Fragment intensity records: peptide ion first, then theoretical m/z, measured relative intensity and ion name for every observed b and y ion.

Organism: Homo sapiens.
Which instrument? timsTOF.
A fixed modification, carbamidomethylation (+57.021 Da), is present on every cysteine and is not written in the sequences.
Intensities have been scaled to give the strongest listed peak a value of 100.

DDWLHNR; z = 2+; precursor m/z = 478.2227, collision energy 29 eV
289.162 [16.1] (y2)
417.140 [22.3] (b3)
426.221 [18.0] (y3)
530.225 [17.6] (b4)
539.305 [100.0] (y4)
667.283 [5.6] (b5)
725.384 [11.2] (y5)

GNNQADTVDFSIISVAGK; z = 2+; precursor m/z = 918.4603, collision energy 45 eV
414.173 [68.5] (b4)
461.272 [41.3] (y5)
485.210 [59.8] (b5)
574.356 [51.1] (y6)
687.440 [68.5] (y7)
774.472 [12.0] (y8)
800.353 [100.0] (b8)
921.540 [35.9] (y9)
1036.567 [94.6] (y10)
1135.636 [63.0] (y11)
1236.683 [52.2] (y12)
1351.710 [22.8] (y13)

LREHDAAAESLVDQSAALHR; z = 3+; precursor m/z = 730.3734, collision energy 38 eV
425.262 [57.1] (y3)
496.299 [42.8] (y4)
497.241 [62.6] (b9^2+)
536.294 [36.7] (b4)
540.757 [77.5] (b10^2+)
567.336 [73.5] (y5)
597.299 [100.0] (b11^2+)
646.833 [57.8] (b12^2+)
651.321 [63.3] (b5)
654.368 [59.9] (y6)
704.347 [55.1] (b13^2+)
722.358 [53.1] (b6)
734.381 [6.8] (y14^2+)
782.427 [43.5] (y7)
793.395 [48.3] (b7)
811.892 [44.9] (b15^2+)
864.432 [18.4] (b8)
897.454 [52.4] (y8)
993.475 [61.2] (b9)
996.522 [30.6] (y9)
1109.606 [19.7] (y10)
1193.591 [39.5] (b11)

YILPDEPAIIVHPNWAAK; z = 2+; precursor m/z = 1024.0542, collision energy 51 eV
277.155 [100.0] (b2)
289.187 [76.0] (y3)
390.239 [35.1] (b3)
475.266 [42.8] (y4)
589.309 [48.7] (y5)
686.362 [80.5] (y6)
731.361 [30.5] (b6)
823.421 [52.6] (y7)
899.451 [40.3] (b8)
922.489 [28.6] (y8)
1012.535 [22.1] (b9)
1035.573 [32.5] (y9)
1148.657 [39.0] (y10)
1316.747 [27.9] (y12)
1657.870 [24.7] (y15)

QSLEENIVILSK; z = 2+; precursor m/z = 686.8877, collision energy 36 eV
329.182 [42.7] (b3)
347.229 [30.6] (y3)
458.225 [27.2] (b4)
460.313 [100.0] (y4)
559.381 [28.1] (y5)
672.465 [16.5] (y6)
701.310 [70.8] (b6)
786.508 [28.1] (y7)
913.463 [30.6] (b8)
915.551 [26.2] (y8)
1026.547 [28.1] (b9)
1044.594 [28.1] (y9)
1157.678 [15.5] (y10)
1226.663 [24.3] (b11)
1244.710 [26.2] (y11)

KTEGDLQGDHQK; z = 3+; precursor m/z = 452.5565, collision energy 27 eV
359.193 [28.1] (b3)
412.230 [59.0] (y3)
531.241 [82.7] (b5)
584.279 [64.7] (y5)
614.284 [84.2] (y11^2+)
644.325 [100.0] (b6)
712.337 [36.0] (y6)
772.384 [30.9] (b7)
940.448 [43.9] (y8)
997.470 [38.8] (y9)

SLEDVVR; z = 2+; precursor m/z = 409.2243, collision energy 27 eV
274.187 [25.9] (y2)
330.166 [14.8] (b3)
373.256 [39.6] (y3)
488.283 [49.0] (y4)
544.261 [26.6] (b5)
617.325 [100.0] (y5)
730.409 [24.7] (y6)